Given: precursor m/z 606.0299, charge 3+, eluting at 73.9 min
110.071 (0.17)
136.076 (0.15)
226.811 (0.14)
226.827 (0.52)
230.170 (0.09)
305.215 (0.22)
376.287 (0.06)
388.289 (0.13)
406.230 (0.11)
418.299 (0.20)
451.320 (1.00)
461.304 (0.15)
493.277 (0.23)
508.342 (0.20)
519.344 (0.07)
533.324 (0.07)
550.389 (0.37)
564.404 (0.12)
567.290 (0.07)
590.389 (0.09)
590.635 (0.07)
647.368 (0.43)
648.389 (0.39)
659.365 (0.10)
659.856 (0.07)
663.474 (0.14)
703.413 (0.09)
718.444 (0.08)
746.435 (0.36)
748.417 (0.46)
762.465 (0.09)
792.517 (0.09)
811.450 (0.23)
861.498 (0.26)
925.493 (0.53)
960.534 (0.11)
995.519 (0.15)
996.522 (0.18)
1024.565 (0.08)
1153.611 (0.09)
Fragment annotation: 136.076 Imm-Y, 305.215 intact tag, 418.299 b1, 451.320 y1, 519.344 b2, 550.389 y2, 648.389 b3, 663.474 y3, 792.517 y4, 811.450 b4, 925.493 b5, 1024.565 b6, 1153.611 b7
Hits:
* (tmtpro)-ITEYNVELVK(tmtpro) [99%]
Molecular formula: C71[13C]14H140N14[15N]4O24 | Theoretical neutral mass: 1815.0639 Da | Bonds covered: 9 of 9 | Measured neutral mass: 1815.068 Da | Stretches of unproven order: none

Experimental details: Peptides were generated by digestion with trypsin. The instrument in this experiment was Orbitrap Fusion Lumos.